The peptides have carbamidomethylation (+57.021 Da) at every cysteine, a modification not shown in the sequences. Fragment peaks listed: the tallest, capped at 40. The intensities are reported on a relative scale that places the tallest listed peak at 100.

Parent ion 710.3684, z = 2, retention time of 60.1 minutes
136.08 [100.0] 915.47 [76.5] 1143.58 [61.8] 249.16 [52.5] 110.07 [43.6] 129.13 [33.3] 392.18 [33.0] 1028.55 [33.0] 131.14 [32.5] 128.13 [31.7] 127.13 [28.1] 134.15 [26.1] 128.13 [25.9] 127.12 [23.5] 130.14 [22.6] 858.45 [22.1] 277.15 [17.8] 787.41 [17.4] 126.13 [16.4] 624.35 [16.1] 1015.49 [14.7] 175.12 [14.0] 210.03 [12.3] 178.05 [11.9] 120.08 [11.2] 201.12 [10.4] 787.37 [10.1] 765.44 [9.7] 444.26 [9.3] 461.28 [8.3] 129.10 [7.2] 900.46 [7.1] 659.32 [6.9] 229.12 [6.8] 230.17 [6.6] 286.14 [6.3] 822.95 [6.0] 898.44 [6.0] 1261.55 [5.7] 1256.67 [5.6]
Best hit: YLDLGAYYSARK
Assignment confidence: 99%
Calculated mass: 1418.7194 Da
Precursor error: +2.0 ppm
Intensity explained: 55%
Cleavages seen: 8 of 11
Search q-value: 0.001
From protein: NADH dehydrogenase [ubiquinone] 1 beta subcomplex subunit 10 (Ndufb10, Q9DCS9)
Residues: 143-154
Order taken from the database: S9-K12
Fragment assignments: 129.10 [y1-H2O] | 136.08 [Y immonium] | 201.12 [internal-LD-CO] | 229.12 [internal-LD] | 249.16 [a2] | 277.15 [b2] | 286.14 [internal-DLG] | 392.18 [b3] | 444.26 [y4-NH3] | 461.28 [y4] | 624.35 [y5] | 787.41 [y6] | 858.45 [y7] | 898.44 [y8-NH3] | 915.47 [y8] | 1028.55 [y9] | 1143.58 [y10] | 1256.67 [y11]

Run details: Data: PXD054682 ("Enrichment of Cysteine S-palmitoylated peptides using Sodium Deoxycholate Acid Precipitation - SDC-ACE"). The study's record names Acyrthosiphon pisum and Mus musculus. Sample conditions: material: tissue membrane protein fraction (pooled TMT mix of six tissues); tmt channels: kidney, heart, brain, liver, brown adipose tissue, white adipose tissue (2 replicates each), tissue mixture; extract: SDC-ACE enriched de-palmitoylated peptides; method: TMTpro labelling, high pH RP fractionation, Orbitrap Exploris 480, HCD; fraction: high pH fraction 02. The sample was digested using trypsin. Fragmentation was carried out by HCD.